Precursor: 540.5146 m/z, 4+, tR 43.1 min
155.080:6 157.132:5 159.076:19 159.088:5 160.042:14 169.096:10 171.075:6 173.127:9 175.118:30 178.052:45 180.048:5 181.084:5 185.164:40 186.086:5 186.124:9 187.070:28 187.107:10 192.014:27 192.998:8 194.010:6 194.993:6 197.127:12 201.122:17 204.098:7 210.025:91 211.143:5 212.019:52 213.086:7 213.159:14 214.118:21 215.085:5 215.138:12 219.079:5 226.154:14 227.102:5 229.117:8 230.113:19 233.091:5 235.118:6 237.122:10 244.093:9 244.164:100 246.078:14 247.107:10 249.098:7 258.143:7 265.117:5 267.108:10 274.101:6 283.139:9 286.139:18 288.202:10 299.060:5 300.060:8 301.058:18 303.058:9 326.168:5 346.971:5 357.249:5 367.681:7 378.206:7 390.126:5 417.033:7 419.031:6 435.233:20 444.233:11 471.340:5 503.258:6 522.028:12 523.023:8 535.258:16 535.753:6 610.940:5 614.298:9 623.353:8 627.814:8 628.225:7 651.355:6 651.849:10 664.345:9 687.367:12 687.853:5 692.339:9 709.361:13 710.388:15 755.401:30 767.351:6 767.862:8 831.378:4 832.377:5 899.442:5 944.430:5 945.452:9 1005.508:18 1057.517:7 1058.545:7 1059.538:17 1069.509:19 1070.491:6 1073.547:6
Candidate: ADVIVEYDGKPM[Oxidation]DSPTHLR [90%]
Elemental formula: C93H147N25O32S | Theoretical neutral mass: 2158.0365 Da | Precursor mass error: -3.3 ppm | Backbone bonds with an ion: 9 of 18 | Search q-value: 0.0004 | Protein: Putative periplasmic serine endoprotease DegP-like (NITMOv2_3472, A0A0K2GG75) | Protein positions: 350-368 | Organism: Nitrospira moscoviensis | Stretches of unproven order: A1-D2, I4-V5, E6-D8, G9-K10, P11-D13, P15-H17
Explained peaks:
  175.118 y1
  187.070 b2
  159.076 a2
  1069.509 y9
  1005.508 y9-CH4SO
  286.139 b3
  535.258 y9(2+)
  710.388 y6
  288.202 y2
  627.814 y11(2+)
  623.353 y5
  258.143 a3
  503.258 y9-CH4SO(2+)
  944.430 b9-H2O
  831.378 y14(2+)

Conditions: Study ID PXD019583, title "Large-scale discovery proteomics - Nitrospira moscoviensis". Sample organism: Nitrospira moscoviensis. Conditions of this sample: run type: fraction series; strain: M-1; genome: NZ_CP011801.1; material: cells; medium: NOB mineral salts medium with nitrite; setting: membrane bioreactor, steady state; extract: soluble protein fraction, high pH reversed-phase fractionated; fraction: high pH fraction 3. Peptides were generated by digestion with trypsin. MS used: Q Exactive.